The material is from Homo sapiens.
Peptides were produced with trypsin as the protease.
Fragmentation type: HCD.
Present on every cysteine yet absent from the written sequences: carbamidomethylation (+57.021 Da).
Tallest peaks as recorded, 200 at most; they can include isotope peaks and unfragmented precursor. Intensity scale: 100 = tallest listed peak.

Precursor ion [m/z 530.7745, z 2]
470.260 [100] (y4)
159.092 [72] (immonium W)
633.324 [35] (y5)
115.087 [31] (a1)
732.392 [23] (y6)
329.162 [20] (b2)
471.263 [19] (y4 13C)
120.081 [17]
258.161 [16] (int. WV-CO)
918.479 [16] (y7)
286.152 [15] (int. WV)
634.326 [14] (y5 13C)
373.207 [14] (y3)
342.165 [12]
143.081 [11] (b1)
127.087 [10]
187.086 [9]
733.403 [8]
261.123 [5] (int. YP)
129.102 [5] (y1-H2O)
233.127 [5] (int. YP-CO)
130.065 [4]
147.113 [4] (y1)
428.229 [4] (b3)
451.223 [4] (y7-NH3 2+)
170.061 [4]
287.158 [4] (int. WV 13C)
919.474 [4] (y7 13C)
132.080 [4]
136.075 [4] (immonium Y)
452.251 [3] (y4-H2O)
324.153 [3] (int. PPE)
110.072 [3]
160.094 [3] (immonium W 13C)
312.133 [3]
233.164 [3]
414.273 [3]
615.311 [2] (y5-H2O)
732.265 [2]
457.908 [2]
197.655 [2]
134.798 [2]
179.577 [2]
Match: (carb)-VWVYPPEK [0.99]
Chemical formula: C52H73N11O13 | Calculated mass: 1059.5389 Da | Bond coverage: 6 of 7 | Source protein: Hemopexin (HPX, P02790) | Position in protein: 116-123 | Order not fixed by the main ion series: P6-E7